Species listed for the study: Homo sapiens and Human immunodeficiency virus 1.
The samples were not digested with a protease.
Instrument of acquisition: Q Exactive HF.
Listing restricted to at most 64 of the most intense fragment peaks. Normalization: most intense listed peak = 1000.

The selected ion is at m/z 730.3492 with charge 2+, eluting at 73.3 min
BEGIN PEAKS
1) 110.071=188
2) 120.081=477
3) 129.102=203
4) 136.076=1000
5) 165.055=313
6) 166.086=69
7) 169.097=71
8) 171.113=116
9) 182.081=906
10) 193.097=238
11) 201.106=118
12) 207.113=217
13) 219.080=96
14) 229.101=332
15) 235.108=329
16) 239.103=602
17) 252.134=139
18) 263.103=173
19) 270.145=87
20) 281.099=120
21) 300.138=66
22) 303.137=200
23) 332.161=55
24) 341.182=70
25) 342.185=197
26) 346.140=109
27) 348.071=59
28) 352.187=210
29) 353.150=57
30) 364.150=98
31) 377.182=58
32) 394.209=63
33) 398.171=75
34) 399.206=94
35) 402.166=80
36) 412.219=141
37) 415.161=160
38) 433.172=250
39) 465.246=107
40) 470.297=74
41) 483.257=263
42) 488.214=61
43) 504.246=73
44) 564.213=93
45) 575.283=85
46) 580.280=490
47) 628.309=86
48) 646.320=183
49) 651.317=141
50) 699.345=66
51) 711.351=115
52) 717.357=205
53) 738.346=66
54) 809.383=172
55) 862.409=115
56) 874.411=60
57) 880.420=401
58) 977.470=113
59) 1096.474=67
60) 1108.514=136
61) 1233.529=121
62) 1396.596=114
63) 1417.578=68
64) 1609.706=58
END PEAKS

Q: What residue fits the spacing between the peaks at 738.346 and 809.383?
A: The gap equals 71.037 and corresponds to alanine (A), which has a residue mass of 71.037.

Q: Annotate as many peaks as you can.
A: y_1 182.08, y_2 239.10, y_3 352.19, y_5 580.28, y_6 651.32, b_2 235.11, b_3 398.17, b_7 738.35, b_8 809.38, b_9 880.42, b_10 977.47, b_11 1108.51, b_9-H2O 862.41, a_2 207.11, internal PA 169.10, internal IG 171.11, internal PM-CO 201.11, internal PM 229.10, internal PAT-H2O 252.13, internal PAT 270.15, internal APM 300.14, internal AYP 332.16, internal PATA 341.18, internal PMI 342.19, internal PMIG 399.21, internal PATAA 412.22, internal PATAAA 483.26, immonium Y 136.08

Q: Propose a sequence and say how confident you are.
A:
* YAYPATAAAPMIGY [99%]

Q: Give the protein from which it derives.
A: Probable ATP-dependent RNA helicase DDX5 (DDX5, P17844, Homo sapiens), residues 593 to 606.

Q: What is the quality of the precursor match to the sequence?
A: Calculation gives m/z 730.3499, hence an error of -1.0 ppm.

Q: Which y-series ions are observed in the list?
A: y1, y2, y3, y5 and y6.